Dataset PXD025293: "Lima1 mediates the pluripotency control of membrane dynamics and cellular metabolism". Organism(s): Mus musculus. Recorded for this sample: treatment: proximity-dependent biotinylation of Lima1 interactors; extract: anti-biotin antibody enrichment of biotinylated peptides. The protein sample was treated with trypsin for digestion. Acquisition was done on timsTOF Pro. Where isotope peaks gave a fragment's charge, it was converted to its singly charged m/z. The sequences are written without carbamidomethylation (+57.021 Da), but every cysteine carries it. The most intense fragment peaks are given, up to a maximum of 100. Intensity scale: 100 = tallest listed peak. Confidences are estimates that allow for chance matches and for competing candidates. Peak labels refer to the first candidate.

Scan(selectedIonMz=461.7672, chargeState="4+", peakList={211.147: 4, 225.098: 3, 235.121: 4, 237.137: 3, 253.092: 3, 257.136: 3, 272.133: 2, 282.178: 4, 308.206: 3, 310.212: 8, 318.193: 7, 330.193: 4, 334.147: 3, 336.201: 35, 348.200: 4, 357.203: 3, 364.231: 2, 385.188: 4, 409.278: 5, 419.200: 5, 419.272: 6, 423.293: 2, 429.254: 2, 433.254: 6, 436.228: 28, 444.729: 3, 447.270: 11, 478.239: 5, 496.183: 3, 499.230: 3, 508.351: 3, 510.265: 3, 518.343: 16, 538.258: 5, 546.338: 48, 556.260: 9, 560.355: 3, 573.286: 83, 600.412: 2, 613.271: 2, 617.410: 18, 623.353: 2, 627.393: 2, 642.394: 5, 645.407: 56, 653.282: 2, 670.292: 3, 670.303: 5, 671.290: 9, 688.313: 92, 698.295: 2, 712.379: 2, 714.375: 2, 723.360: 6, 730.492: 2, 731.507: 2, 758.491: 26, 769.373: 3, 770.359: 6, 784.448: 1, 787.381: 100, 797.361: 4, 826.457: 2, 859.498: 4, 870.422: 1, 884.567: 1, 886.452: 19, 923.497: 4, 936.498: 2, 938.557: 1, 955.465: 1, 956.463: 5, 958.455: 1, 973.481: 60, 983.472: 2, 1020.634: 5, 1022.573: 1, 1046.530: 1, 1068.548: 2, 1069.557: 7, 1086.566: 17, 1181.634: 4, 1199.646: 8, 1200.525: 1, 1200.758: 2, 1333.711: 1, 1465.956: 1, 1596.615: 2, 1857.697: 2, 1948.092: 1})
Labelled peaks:
ion	m/z
y3	436.228
y4	573.286
y5	688.313
y6	787.381
y7	886.452
y8	973.481
y9	1086.566
y10	1199.646
b3	336.201
b4	433.254
b5	546.338
b6	645.407
b7	758.491
y2-NH3	272.133
y3-NH3	419.200
y4-NH3	556.260
y5-H2O	670.303
y5-NH3	671.290
y6-H2O	769.373
y6-NH3	770.359
y6-H2O 2+	385.188
y8-H2O	955.465
y8-NH3	956.463
y8-H2O 2+	478.239
y9-H2O	1068.548
y10-H2O	1181.634
b3-H2O	318.193
b6-H2O	627.393
a3	308.206
a5	518.343
a6	617.410
a7	730.492
int(DH-CO)	225.098
int(DH)	253.092
int(PLV)	310.212
int(HPL)	348.200
int(PLVL)	423.293
int(VHPL)	447.270
int(VDHF)	499.230
Peptide candidates: {"VVHPLVLLSVVDHFNR": "firm, 99%"}
Molecular formula: C86H138N24O21 | Error: -3.9 ppm | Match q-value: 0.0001 | Cleavage: one end was not made by the enzyme